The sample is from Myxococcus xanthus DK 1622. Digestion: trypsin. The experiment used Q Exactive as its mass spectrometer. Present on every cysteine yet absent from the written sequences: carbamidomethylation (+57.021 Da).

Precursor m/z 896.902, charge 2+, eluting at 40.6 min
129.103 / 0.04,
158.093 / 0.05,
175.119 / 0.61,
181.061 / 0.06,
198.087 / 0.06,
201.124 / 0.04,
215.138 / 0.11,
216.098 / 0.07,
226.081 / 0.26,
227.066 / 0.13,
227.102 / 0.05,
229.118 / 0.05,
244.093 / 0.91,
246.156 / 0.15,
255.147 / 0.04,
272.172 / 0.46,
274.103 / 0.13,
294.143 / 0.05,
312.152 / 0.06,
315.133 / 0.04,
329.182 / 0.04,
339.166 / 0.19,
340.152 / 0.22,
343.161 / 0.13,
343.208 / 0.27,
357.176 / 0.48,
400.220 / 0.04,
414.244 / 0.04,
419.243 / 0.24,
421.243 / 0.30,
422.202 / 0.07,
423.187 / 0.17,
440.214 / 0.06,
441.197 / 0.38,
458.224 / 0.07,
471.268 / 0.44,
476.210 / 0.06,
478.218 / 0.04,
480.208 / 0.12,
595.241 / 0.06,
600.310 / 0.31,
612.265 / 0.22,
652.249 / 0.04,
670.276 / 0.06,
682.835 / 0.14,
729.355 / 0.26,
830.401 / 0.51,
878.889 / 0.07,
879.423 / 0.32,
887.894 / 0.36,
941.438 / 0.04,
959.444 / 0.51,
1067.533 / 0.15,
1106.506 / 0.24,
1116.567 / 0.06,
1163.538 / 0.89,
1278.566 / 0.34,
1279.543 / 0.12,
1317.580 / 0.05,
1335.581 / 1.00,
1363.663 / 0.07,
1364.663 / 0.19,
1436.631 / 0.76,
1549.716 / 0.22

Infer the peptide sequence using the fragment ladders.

The precursor has m/z 896.902 and charge 2+, which gives a neutral mass of 1791.789 Da.

y series read C-terminus first; origin at water plus a proton (19.018):
y1 175.119: +156.101 = R
y2 272.172: +97.053 = P
y3 343.208: +71.036 = A
y4 414.244: +71.036 = A
y5 471.268: +57.024 = G
y6 600.310: +129.042 = E
y7 729.355: +129.045 = E
y8 830.401: +101.046 = T
y9 959.444: +129.043 = E
y10 1106.506: +147.062 = F
y11 1163.538: +57.032 = G
y12 1278.566: +115.028 = D
y13 1335.581: +57.015 = G
y14 1436.631: +101.050 = T
y15 1549.716: +113.085 = L/I
Interval from the last y ion to the full peptide (MH+): 243.08 = tentatively D + Q, or E + N, order unknown

b series, read from the N-terminus, beginning at a proton (1.007):
b2 244.093: +243.086 = tentatively D + Q, or E + N, or G + W, order unknown
b3 357.176: +113.083 = L/I
b4 458.224: +101.048 = T

So far the sequence reads [243.086 Da]LTGDGFETEEGAAPR, with masses in place of the unread parts. Each L may be isoleucine.

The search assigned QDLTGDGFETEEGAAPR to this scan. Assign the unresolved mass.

Gap 243.086 -> QD (243.086)
Whole peptide: calculated 1791.791 Da, measured 1791.789.

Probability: 99%
Peak labels: 175.119 is y1; 272.172 is y2; 343.208 is y3; 414.244 is y4; 471.268 is y5; 600.310 is y6; 729.355 is y7; 830.401 is y8; 959.444 is y9; 1106.506 is y10; 1163.538 is y11; 1278.566 is y12; 1335.581 is y13; 1436.631 is y14; 1549.716 is y15; 244.093 is b2; 357.176 is b3; 458.224 is b4; 158.093 is y1-NH3; 255.147 is y2-NH3; 941.438 is y9-H2O; 1317.580 is y13-H2O; 226.081 is b2-H2O; 227.066 is b2-NH3; 339.166 is b3-H2O; 340.152 is b3-NH3; 440.214 is b4-H2O; 441.197 is b4-NH3; 612.265 is b6-H2O; 216.098 is a2; 329.182 is a3; 887.894 is prec-H2O++; 201.124 is int(DL-CO); 215.138 is int(LT); 229.118 is int(DL); 274.103 is int(TGD)